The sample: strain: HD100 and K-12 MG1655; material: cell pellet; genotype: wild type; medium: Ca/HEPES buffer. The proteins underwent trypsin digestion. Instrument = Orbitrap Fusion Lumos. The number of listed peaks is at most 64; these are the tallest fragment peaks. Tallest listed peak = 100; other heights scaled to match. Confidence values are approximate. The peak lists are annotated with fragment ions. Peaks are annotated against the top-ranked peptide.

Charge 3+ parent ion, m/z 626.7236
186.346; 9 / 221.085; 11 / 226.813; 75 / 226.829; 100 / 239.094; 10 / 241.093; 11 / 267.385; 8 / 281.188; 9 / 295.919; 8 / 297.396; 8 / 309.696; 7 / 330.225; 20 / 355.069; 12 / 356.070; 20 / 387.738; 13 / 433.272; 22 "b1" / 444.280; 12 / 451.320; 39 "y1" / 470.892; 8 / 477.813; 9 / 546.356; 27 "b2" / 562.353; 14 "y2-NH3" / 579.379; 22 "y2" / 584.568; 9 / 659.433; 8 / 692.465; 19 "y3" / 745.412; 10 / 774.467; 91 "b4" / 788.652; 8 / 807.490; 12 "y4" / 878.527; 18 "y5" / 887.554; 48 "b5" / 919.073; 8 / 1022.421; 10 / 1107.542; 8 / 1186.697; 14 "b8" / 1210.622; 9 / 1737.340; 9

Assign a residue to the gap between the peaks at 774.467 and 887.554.
Measured gap 113.087 versus residue mass 113.084: a match to leucine or isoleucine (L/I).

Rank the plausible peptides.
[TMTpro]-QILDLLADIQK[TMTpro]
Est. probability: 99%

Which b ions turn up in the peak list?
b1, b2, b4, b5 and b8.

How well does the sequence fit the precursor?
The m/z calculates to 626.7234, so the error is +0.4 ppm.

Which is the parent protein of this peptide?
ABC-type dipeptide transport system, ATPase component (dppD, Q6MNM5), residues 194 to 204.

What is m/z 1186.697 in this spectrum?
m/z 1186.697 is due to b8, that is, the first 8 residues (QILDLLAD), charge 1+.